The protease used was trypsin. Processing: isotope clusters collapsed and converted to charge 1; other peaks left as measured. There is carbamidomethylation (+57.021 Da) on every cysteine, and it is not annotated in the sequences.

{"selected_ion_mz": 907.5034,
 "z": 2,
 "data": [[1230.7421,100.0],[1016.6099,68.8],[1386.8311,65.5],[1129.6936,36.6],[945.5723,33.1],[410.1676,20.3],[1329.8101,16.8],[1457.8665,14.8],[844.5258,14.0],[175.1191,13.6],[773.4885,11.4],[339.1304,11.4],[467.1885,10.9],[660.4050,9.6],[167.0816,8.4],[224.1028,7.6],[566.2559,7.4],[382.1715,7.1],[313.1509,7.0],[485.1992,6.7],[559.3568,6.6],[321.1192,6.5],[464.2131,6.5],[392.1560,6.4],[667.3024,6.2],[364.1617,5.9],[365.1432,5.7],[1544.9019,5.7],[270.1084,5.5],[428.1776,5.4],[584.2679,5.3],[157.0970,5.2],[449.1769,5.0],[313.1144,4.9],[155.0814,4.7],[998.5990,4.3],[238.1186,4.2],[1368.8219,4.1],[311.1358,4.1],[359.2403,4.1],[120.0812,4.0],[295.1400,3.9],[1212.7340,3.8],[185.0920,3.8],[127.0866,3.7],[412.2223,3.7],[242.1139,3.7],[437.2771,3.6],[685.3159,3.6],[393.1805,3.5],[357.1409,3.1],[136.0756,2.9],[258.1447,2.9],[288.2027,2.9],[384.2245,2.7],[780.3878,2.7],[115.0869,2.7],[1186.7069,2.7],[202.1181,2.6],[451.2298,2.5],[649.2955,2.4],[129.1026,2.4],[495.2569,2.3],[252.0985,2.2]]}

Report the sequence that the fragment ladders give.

The precursor sits at m/z 907.5034 with charge 2+, so the neutral mass is 1812.992 Da.

The y-ion series, read from the C-terminus, with a start of 19.018 (water plus a proton):
y1 175.1191: +156.1013 = R
y2 288.2027: +113.0836 = L/I
y3 359.2403: +71.0376 = A
y5 559.3568: +200.1165 = a gap that could be L/I + S, or T + V
y6 660.4050: +101.0482 = T
y7 773.4885: +113.0835 = L/I
y8 844.5258: +71.0373 = A
y9 945.5723: +101.0465 = T
y10 1016.6099: +71.0376 = A
y11 1129.6936: +113.0837 = L/I
y12 1230.7421: +101.0485 = T
y13 1329.8101: +99.0680 = V
y14 1386.8311: +57.0210 = G
y15 1457.8665: +71.0354 = A
y16 1544.9019: +87.0354 = S
What is left from the last y ion to MH+: 269.10 = an unassigned stretch

Reading from the N-terminal end, the b series starts at a proton (1.007):
b 270.1084: +269.1011 = an unassigned stretch
b 357.1409: +87.0325 = S
b 428.1776: +71.0367 = A
b 485.1992: +57.0216 = G
b 584.2679: +99.0687 = V
b 685.3159: +101.0480 = T

From these steps alone: <gap 269.1011>SAGVTLATALT<gap 200.1165>ALR. Read L as L or I.

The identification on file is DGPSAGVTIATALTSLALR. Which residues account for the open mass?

269.1011 Da is DGP, whose residues add up to 269.101.
200.1165 Da is SL, whose residues add up to 200.116.
The peptide's calculated mass is 1812.995 Da.

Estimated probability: 99%
Fragment assignments: 127.09 is int(GP-28) | 129.10 is int(GV-28) | 155.08 is int(GP) | 157.10 is int(GV) | 167.08 is int(PS-18) | 175.12 is y1 | 185.09 is int(PS) | 242.11 is a3 | 252.10 is b3-18 | 258.14 is int(GVT) | 270.11 is b3 | 288.20 is y2 | 313.15 is int(GPSA) | 339.13 is b4-18 | 357.14 is b4 | 359.24 is y3 | 410.17 is b5-18 | 412.22 is int(PSAGV) | 428.18 is b5 | 467.19 is b6-18 | 485.20 is b6 | 559.36 is y5 | 566.26 is b7-18 | 584.27 is b7 | 660.41 is y6 | 667.30 is b8-18 | 685.32 is b8 | 773.49 is y7 | 780.39 is b9-18 | 844.53 is y8 | 945.57 is y9 | 998.60 is y10-18 | 1016.61 is y10 | 1129.69 is y11 | 1212.73 is y12-18 | 1230.74 is y12 | 1329.81 is y13 | 1368.82 is y14-18 | 1386.83 is y14 | 1457.87 is y15 | 1544.90 is y16